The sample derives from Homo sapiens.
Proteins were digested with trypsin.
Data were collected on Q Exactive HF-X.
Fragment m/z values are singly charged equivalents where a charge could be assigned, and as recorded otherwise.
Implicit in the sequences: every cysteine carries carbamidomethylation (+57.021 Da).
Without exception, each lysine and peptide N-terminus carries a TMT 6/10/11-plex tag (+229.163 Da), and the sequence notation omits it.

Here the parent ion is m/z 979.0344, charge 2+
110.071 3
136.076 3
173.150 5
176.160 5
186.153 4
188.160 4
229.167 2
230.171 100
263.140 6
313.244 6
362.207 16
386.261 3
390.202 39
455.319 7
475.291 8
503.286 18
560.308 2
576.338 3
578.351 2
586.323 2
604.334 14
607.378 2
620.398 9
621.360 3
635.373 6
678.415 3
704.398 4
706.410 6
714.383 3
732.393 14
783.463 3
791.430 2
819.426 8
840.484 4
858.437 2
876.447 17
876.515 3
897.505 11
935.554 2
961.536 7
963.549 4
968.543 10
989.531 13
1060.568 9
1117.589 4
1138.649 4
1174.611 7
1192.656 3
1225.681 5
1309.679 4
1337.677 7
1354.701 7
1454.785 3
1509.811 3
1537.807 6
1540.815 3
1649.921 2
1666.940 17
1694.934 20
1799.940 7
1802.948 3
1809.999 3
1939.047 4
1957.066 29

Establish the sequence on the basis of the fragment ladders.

With m/z 979.0344 and charge 2+, the precursor has a neutral mass of 1956.054 Da.

y ladder as read from the C-terminus, with water plus a proton (19.018) as the base:
y2 263.140: +244.122 = perhaps F + P, or L/I + M (order unknown)
y3 620.398: +357.258 = K(+229.16)
y4 783.463: +163.065 = Y
y5 840.484: +57.021 = G
y6 897.505: +57.021 = G
y7 968.543: +71.038 = A
y9 1138.649: +170.106 = perhaps A + V, or G + L/I (order unknown)
y10 1225.681: +87.032 = S
y12 1454.785: +229.104 = perhaps Q + T (order unknown)
Going from the last y ion to the whole peptide (MH+): 502.28 = perhaps C(+57.02) + L/I, or S + W, after taking off the terminal +229.16 (order unknown)

For the b series, read from the N-terminus and start from a proton (1.007):
b1 390.202: +389.195 = C(+57.02) with the terminal +229.16
b2 503.286: +113.084 = L/I
b3 604.334: +101.048 = T
b4 732.393: +128.059 = Q
b5 819.426: +87.033 = S
b6 876.447: +57.021 = G
b7 989.531: +113.084 = L/I
b8 1060.568: +71.037 = A
b9 1117.589: +57.021 = G
b10 1174.611: +57.022 = G
b11 1337.677: +163.066 = Y
b12 1694.934: +357.257 = K(+229.16)
Last b ion to MH+ minus water: 244.12 = perhaps F + P, or L/I + M (order unknown)

These singly charged ions give only part of the sequence: CLTQSGLAGGYK<gap 244.122>. Each L may be isoleucine.

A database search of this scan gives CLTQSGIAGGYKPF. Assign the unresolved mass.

244.122 Da is PF, whose residues add up to 244.121.
The whole peptide comes to 1956.054 Da, against 1956.054 measured.

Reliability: almost certain
Explained peaks:
ion	m/z
y_2+ +PF	263.140
y_3+ +K	620.398
y_4+ +Y	783.463
y_5+ +G	840.484
y_6+ +G	897.505
y_7+ +A	968.543
y_9+ +GI	1138.649
y_10+ +S	1225.681
y_12+ +TQ	1454.785
b_1+ +C	390.202
b_2+ +L	503.286
b_3+ +T	604.334
b_4+ +Q	732.393
b_5+ +S	819.426
b_6+ +G	876.447
b_7+ +I	989.531
b_8+ +A	1060.568
b_9+ +G	1117.589
b_10+ +G	1174.611
b_11+ +Y	1337.677
b_12+ +K	1694.934
b_3-H2O+	586.323
b_4-H2O+	714.383
b_6-H2O+	858.437
a_1+	362.207
a_2+	475.291
a_3+	576.338
a_4+	704.398
a_5+	791.430
a_7+	961.536
a_11+	1309.679
a_12+	1666.940
precursor+	1957.066
int(KP)	455.319
int(GYK)	578.351
int(GGYK)	635.373
imm Y	136.076
whole tag	230.171